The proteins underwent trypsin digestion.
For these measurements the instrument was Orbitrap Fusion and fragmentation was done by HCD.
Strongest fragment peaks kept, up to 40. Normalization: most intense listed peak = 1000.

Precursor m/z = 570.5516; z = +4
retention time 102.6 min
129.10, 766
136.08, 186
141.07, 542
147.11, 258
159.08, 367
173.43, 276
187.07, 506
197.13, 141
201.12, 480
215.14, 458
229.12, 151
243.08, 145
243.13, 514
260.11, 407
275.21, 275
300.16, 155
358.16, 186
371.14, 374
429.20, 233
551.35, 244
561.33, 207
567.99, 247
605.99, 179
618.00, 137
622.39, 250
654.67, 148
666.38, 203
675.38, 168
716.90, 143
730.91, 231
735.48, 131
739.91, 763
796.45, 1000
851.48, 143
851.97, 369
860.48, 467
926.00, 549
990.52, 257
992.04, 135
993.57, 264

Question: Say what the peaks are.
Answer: 129.10 -> y1-H2O, 136.08 -> immonium Y, 147.11 -> y1, 159.08 -> a2, 187.07 -> b2, 201.12 -> int(DL-CO), 215.14 -> int(LE-CO), 229.12 -> int(DL), 243.13 -> int(LE), 260.11 -> int(MQ), 275.21 -> y2, 300.16 -> b3, 358.16 -> int(DLE), 429.20 -> b4, 551.35 -> y4, 561.33 -> y9^2, 622.39 -> y5, 666.38 -> y11-H2O^2, 675.38 -> y11^2, 730.91 -> y12-H2O^2, 735.48 -> y6, 739.91 -> y12^2, 796.45 -> y13^2, 851.48 -> y14-H2O^2, 851.97 -> y14-NH3^2, 860.48 -> y14^2, 926.00 -> y15^2, 990.52 -> y16^2, 993.57 -> y8

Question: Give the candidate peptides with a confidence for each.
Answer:
  ADLEMQIEN[+0.9840]LKEELAYLKK | 0.98

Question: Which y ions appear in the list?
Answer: y1, y2, y4, y5, y6, y8, y9, y11, y12, y13, y14, y15 and y16.

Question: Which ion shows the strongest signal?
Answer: m/z 796.45, ion y13^2, the last 13 residues (IENLKEELAYLKK), charge 2+.

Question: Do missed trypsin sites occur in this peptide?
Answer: Total missed: 2 (after K11 and K18).